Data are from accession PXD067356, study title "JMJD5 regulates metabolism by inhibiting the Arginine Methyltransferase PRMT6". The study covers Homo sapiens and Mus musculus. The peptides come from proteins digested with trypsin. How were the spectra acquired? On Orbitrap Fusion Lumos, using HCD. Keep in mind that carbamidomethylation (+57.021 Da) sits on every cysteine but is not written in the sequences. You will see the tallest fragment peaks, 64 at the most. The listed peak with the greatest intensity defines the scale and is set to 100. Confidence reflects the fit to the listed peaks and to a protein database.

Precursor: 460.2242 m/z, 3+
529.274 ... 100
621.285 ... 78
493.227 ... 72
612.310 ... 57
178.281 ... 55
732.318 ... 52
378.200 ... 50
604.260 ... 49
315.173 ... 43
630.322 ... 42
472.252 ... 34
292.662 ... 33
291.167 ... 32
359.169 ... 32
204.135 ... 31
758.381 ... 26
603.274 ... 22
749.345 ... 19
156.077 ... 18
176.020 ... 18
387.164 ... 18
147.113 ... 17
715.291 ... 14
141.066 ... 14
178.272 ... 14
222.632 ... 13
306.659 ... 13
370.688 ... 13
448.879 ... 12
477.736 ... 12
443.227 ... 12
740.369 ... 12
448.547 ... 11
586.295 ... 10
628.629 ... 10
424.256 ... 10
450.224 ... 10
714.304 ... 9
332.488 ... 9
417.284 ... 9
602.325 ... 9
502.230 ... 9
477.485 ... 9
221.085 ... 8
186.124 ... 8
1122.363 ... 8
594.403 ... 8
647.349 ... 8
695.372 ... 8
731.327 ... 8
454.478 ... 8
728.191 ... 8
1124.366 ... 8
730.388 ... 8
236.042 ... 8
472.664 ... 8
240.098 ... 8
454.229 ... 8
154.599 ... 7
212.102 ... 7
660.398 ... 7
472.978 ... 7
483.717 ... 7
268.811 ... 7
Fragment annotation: y1 +K at 147.113, y2 +G at 204.135, y3 +S at 291.167, y4 +S at 378.200, y5 +D at 493.227, y6 +Q at 621.285, y7 +Q at 749.345, b3 +SRD at 359.169, b4 +L at 472.252, b5 +G at 529.274, b6 +T at 630.322, b7 +Q at 758.381, y2-H2O at 186.124, y6-H2O at 603.274, y6-NH3 at 604.260, y7-H2O at 731.327, y7-NH3 at 732.318, b6-H2O at 612.310, b6-H2O++ at 306.659, b7-H2O at 740.369, b7-H2O++ at 370.688, a6 at 602.325, a7 at 730.388
Peptide: SRDLGTQQDSSGK [firm, 99%]
Modified residues: none
Share of listed intensity explained: 61%
Protein match: Little elongation complex subunit 1 (ICE1, Q9Y2F5)
Residues: 1822-1834
Taxon: Homo sapiens
Stretches of unproven order: S1-D3